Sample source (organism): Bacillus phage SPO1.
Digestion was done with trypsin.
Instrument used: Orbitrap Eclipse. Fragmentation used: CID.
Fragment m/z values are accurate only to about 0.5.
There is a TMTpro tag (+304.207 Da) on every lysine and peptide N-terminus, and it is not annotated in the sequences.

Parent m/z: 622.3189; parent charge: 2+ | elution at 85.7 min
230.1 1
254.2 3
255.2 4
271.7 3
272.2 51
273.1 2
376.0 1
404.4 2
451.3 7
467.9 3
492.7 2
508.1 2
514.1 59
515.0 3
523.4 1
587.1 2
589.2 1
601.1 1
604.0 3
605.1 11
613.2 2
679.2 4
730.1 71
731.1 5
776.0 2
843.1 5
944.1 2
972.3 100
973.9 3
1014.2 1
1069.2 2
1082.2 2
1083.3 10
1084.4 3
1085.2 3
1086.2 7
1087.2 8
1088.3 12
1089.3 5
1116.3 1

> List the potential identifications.
M(+31.99)FDIEPR (highly likely)

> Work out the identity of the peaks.
y2 (272.2), b1 (467.9), y4 (514.1), y4 isotope (515.0), precursor-H2O(2+) (613.2), b3 (730.1), b3 isotope (731.1), b4 (843.1), b5 (972.3), b6 (1069.2)

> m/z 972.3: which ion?
The peak at m/z 972.3 belongs to b5, i.e. the first 5 residues (MFDIE), charge 1+.

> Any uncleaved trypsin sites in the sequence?
No missed cleavages.

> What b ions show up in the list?
b1, b3, b4, b5 and b6.

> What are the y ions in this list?
y2 and y4.